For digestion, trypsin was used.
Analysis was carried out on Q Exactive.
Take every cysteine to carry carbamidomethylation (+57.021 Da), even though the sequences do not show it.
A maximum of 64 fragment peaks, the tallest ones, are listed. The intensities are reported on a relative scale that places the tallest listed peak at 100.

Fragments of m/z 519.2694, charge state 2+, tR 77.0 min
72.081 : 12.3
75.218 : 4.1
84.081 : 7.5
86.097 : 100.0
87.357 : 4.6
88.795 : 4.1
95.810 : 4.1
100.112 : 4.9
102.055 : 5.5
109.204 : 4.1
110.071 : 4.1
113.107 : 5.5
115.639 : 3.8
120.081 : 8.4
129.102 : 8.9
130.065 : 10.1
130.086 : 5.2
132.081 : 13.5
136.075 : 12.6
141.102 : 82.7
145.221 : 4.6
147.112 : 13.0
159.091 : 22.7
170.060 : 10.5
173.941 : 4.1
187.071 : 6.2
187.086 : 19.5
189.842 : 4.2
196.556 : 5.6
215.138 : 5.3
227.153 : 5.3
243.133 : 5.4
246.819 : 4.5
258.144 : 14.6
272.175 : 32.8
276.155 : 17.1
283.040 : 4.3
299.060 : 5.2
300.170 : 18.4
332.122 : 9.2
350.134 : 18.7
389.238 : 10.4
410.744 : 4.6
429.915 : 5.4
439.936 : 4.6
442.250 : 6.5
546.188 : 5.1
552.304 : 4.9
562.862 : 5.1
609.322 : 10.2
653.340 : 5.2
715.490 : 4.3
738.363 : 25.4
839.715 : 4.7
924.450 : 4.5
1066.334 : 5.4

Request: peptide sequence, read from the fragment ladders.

A neutral mass of 1036.524 Da follows from the precursor at m/z 519.2694 with charge 2+.

Series: y; read from: C-terminus; start: water plus a proton (19.018):
y1 147.112: +128.094 = K
y2 276.155: +129.043 = E
y3 389.238: +113.083 = L/I
y4 552.304: +163.066 = Y
y5 609.322: +57.018 = G
y6 738.363: +129.041 = E
y7 924.450: +186.087 = W
Intact peptide (MH+) less the final y ion: 113.08 = L/I

The matching sequence is LWEGYLEK, which has a calculated mass of 1036.523 Da. Caveat: nothing in these steps tells L from I.

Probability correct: 0.99
Explained peaks:
mz,ion
84.081,imm K-NH3
86.097,imm L/I
102.055,imm E
129.102,y1-H2O
130.086,y1-NH3
136.075,imm Y
147.112,y1
159.091,imm W
187.071,EG internal
215.138,LE-CO internal
243.133,LE internal
258.144,y2-H2O
272.175,a2
276.155,y2
300.170,b2
332.122,EGY-H2O internal
350.134,EGY internal
389.238,y3
552.304,y4
609.322,y5
738.363,y6
924.450,y7